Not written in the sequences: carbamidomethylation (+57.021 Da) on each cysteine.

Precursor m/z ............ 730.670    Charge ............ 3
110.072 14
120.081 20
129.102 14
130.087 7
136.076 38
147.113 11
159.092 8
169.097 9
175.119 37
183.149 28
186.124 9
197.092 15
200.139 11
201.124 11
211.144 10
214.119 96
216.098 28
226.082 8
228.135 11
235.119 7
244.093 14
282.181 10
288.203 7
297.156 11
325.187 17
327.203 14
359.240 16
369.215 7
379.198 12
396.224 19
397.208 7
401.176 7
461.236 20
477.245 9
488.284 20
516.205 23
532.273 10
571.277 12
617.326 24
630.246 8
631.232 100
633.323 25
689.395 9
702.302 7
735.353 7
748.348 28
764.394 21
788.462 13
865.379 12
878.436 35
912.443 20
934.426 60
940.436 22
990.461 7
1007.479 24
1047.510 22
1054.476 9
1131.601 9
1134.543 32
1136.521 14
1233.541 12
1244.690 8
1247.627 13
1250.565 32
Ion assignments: 175.12 -> y1+, 288.20 -> y2+, 359.24 -> y3+, 488.28 -> y4+, 617.33 -> y5+, 764.39 -> y6+, 878.44 -> y7+, 1007.48 -> y8+, 1136.52 -> y9+, 1250.57 -> y10+, 401.18 -> b3+, 516.21 -> b4+, 631.23 -> b5+, 940.44 -> b8+, 1054.48 -> b9+, 990.46 -> y8-NH3+, 1233.54 -> y10-NH3+, 912.44 -> a8+, 325.19 -> internal-PIN, 120.08 -> immonium F
Potential peptides:
1. RDEN[Deamidated]DVPINEENFEEAIR - very high, 98%
Mods: deamidation on N4
Molecular formula: C91H140N26O37
Share of listed intensity explained: 39%
Backbone bonds with an ion: 13 of 17
Source protein: NEDD8-activating enzyme E1 regulatory subunit (LOC118281876, A0A2H1WS32)
Position in protein: 258-275
Species: Spodoptera frugiperda
Order not shown by the fragments: R1-E3, V6-I8

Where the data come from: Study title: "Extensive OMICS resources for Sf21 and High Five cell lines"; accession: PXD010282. Species in the dataset: Spodoptera frugiperda and Trichoplusia ni. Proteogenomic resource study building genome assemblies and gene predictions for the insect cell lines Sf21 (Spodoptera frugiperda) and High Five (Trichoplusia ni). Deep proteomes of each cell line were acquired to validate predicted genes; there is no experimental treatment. The protease used was trypsin. The peak lists were processed by MaxQuant, which moves fragments of known charge to their 1+ m/z.